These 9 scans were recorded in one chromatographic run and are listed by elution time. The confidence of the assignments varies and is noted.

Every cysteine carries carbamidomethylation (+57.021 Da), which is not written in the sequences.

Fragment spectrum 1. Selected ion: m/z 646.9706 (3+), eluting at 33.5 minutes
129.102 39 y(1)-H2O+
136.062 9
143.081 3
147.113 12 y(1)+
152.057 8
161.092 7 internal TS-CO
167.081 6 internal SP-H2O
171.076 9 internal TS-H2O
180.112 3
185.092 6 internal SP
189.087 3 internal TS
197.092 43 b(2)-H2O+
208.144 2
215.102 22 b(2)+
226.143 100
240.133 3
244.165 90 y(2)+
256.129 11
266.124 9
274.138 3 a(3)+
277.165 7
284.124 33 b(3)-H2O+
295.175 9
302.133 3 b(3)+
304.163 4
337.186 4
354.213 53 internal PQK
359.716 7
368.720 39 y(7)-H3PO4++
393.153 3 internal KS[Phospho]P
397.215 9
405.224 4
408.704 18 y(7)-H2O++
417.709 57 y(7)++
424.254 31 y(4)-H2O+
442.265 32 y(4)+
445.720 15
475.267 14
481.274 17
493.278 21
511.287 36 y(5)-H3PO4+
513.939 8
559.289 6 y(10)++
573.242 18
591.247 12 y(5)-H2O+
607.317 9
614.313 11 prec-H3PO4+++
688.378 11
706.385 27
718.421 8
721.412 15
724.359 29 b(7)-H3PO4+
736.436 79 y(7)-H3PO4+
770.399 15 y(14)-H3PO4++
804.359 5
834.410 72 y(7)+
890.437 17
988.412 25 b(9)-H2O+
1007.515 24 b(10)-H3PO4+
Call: [Acetyl]-ATSPQKS[Phospho]PSVPKS[Phospho]PTPK
Chance of being right: 0.80
Not ruled out: [Acetyl]-ATSPQKS[Phospho]PSVPKSPT[Phospho]PK (0.15)
The peaks do not settle the modification site.
Source protein: Alpha-parvin (PARVA, Q9NVD7)
Location: 2-18
Measured neutral mass: 1937.890 Da

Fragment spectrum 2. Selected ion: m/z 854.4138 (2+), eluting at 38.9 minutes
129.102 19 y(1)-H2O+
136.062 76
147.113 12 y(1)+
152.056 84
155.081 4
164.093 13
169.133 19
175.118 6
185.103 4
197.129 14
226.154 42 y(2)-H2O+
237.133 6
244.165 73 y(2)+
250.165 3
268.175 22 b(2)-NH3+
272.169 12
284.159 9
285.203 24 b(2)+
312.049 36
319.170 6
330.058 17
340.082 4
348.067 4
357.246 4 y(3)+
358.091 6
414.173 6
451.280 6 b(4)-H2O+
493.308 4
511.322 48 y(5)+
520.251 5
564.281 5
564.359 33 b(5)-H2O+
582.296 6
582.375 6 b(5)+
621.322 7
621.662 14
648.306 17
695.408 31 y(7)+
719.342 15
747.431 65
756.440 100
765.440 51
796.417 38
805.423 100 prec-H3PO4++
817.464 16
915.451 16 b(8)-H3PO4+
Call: KRPSLPS[Phospho]S[Phospho]PSPGLPK
Chance of being right: 0.70
Not ruled out: KRPS[Phospho]LPSS[Phospho]PSPGLPK (0.20); KRPS[Phospho]LPS[Phospho]SPSPGLPK (0.10)
The peaks do not settle the modification site.
Source protein: Transforming growth factor beta-1-induced transcript 1 protein (TGFB1I1, O43294)
Location: 134-148
Measured neutral mass: 1706.813 Da

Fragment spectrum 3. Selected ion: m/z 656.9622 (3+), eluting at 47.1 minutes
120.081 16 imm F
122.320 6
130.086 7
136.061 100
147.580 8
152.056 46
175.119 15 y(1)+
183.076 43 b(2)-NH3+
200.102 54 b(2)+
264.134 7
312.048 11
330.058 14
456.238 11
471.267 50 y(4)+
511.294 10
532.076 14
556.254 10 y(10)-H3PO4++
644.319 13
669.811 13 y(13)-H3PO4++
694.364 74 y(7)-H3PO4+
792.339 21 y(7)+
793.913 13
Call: AQFSVAGVHT[Phospho]VPGS[Phospho]PQAR
Chance of being right: 0.85
Mods: phosphorylation on T10 and phosphorylation on S14
Elemental formula: C79H127N25O30P2
Precursor mass error: -0.4 ppm
Source protein: Tensin-1 (TNS1, Q9HBL0)
Location: 1268-1285
Measured neutral mass: 1967.865 Da
Stretches of unproven order: A1-Q2, F3-V11, P12-S14, P15-A17

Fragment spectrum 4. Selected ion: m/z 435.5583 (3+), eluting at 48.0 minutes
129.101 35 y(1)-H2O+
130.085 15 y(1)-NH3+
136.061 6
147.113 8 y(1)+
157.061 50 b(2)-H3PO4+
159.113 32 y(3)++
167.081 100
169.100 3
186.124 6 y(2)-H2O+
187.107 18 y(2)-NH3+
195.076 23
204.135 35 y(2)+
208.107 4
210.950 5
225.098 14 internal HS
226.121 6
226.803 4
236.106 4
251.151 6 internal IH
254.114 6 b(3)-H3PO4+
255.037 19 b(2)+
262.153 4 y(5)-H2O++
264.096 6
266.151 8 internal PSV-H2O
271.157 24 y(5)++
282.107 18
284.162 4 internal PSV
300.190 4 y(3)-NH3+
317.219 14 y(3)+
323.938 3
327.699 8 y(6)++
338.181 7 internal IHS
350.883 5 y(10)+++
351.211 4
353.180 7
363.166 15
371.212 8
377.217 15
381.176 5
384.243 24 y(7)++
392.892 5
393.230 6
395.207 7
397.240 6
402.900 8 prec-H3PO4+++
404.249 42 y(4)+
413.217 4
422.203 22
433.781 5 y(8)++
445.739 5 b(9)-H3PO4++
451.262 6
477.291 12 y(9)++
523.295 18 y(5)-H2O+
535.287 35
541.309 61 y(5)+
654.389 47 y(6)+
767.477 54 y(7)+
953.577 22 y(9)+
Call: SS[Phospho]PSVLIHSLGK
Chance of being right: 0.60
Not ruled out: S[Phospho]SPSVLIHSLGK (0.35)
The peaks do not settle the modification site.
Source protein: Ankycorbin (RAI14, Q9P0K7)
Location: 411-422
Measured neutral mass: 1303.653 Da

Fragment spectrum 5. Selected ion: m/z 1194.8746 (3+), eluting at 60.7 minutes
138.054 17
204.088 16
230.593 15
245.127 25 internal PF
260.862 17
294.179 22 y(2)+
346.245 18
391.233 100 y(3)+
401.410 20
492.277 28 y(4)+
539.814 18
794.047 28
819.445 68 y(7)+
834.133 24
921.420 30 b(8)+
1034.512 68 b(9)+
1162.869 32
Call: MPEANQLHLPNLNSQVDS[Phospho]PSSEKS[Phospho]PVMTPFK
Chance of being right: 0.20
Not ruled out: MPEANQLHLPNLNSQVDS[Phospho]PSS[Phospho]EKSPVMTPFK (0.05); MPEANQLHLPNLNS[Phospho]QVDS[Phospho]PSSEKSPVMTPFK (0.05); MPEANQLHLPNLNSQVDS[Phospho]PS[Phospho]SEKSPVMTPFK (0.05)
The peaks do not settle the modification site.
Measured neutral mass: 3581.602 Da

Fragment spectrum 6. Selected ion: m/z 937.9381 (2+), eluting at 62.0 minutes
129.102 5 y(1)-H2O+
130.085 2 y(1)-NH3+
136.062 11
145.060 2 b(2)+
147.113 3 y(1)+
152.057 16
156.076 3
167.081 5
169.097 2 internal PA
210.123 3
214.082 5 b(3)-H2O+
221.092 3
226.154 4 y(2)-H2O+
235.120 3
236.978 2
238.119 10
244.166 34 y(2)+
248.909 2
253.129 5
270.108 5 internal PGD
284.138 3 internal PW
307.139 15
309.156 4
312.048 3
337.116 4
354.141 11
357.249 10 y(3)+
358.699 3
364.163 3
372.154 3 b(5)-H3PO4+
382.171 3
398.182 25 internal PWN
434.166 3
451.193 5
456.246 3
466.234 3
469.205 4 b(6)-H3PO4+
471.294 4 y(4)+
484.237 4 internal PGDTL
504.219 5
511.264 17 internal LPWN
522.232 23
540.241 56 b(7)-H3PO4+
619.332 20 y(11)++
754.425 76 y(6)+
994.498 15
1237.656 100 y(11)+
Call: SGSAS[Phospho]PAPGDTLPWNLPK
Chance of being right: 0.95
Mods: phosphorylation on S5
Elemental formula: C80H124N21O29P
Precursor mass error: +0.3 ppm
Source protein: Isoform 6 of Dystonin (DST, Q03001-11)
Location: 166-183
Measured neutral mass: 1873.862 Da
Stretches of unproven order: S1-G2, S3-A7, P8-L12, P13-W14

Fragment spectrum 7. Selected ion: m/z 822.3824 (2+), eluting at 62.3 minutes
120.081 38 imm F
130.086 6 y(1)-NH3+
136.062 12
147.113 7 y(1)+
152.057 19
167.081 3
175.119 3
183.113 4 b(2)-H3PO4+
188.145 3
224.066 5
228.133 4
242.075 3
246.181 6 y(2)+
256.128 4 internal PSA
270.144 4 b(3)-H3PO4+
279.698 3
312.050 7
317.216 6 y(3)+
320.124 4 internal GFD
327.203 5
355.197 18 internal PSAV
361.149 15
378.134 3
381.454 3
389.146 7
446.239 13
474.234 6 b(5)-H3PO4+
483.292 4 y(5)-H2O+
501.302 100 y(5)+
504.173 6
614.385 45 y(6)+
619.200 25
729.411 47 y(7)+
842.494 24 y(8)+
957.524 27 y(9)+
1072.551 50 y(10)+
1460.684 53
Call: LS[Phospho]SGFDDIDLPSAVK
Chance of being right: 0.75
Not ruled out: LSS[Phospho]GFDDIDLPSAVK (0.25)
The peaks do not settle the modification site.
Source protein: Plakophilin-3 (PKP3, Q9Y446)
Location: 312-326
Measured neutral mass: 1642.750 Da

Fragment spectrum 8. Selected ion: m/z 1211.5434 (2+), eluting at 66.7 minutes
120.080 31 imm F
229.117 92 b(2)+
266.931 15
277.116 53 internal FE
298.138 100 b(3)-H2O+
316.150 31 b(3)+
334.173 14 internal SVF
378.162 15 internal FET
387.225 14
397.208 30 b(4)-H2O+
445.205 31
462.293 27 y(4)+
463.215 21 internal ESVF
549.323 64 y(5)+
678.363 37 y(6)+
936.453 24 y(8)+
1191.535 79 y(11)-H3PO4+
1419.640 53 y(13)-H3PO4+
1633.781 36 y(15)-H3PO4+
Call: VESVFETLVEDS[Phospho]AEEESTLTK
Chance of being right: 0.90
Mods: phosphorylation on S12
Elemental formula: C100H161N22O45P
Precursor mass error: -0.1 ppm
Source protein: Hypoxia up-regulated protein 1 (HYOU1, Q9Y4L1)
Location: 556-576
Measured neutral mass: 2421.072 Da
Stretches of unproven order: V1-E2, V4-A13, T18-K21

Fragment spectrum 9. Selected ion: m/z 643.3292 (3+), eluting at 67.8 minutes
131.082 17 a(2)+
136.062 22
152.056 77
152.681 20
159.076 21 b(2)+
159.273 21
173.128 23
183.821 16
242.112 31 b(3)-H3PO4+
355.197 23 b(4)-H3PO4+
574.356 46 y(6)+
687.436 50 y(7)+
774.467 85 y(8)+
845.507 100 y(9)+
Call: SAT[Phospho]LSGSATNLASLTAALAK
Chance of being right: 0.35
Not ruled out: SATLSGS[Phospho]ATNLASLTAALAK (0.25); SATLSGSAT[Phospho]NLASLTAALAK (0.15); SATLS[Phospho]GSATNLASLTAALAK (0.10)
The peaks do not settle the modification site.
Source protein: Kinesin-like protein KIF13B (KIF13B, Q9NQT8)
Location: 1791-1810
Measured neutral mass: 1926.966 Da

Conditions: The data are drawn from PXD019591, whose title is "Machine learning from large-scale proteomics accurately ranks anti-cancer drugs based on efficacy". The material is from Homo sapiens. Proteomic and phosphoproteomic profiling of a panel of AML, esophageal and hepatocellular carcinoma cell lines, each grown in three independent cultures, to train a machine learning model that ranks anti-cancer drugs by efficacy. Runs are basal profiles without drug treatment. Proteolytic enzyme: trypsin. MS instrument: Q Exactive Plus.